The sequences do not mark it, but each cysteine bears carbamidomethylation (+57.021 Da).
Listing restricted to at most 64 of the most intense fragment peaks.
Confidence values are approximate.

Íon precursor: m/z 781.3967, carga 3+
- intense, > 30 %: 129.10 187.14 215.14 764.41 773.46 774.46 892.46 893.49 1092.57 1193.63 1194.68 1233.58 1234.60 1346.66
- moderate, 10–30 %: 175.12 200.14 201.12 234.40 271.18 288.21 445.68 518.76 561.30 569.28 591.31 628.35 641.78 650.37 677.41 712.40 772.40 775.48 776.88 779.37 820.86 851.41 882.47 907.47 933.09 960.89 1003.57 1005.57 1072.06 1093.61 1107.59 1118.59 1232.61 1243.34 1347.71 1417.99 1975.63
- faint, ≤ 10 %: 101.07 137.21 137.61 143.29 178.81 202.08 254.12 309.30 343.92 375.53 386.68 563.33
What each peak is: 175.12 y1 | 288.21 y2 | 563.33 y4 | 650.37 y5 | 764.41 y6 | 892.46 y7 | 1092.57 y9 | 1193.63 y10 | 200.14 b2 | 271.18 b3 | 779.37 b7 | 518.76 b9(2+) | 1232.61 b11-18 | 101.07 Q immonium
Sequence: KAASEYEKEITSLQNSFQLR
Confidence: high, 90%
Modifications: none
Formula: C102H164N28O35
Share of listed intensity explained: 25%
Backbone bonds with an ion: 12 of 19
Protein match: Sarcolemmal membrane-associated protein (SLMAP, Q14BN4)
Position in protein: 621-640
Species: Homo sapiens
Observed mass: 2341.168 Da
Order not fixed by the main ion series: K1-A2, S4-E7, K8-E9, S12-L13, F17-Q18

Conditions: Sample: Homo sapiens. Digestion of the proteins employed trypsin. Fragmentation = HCD.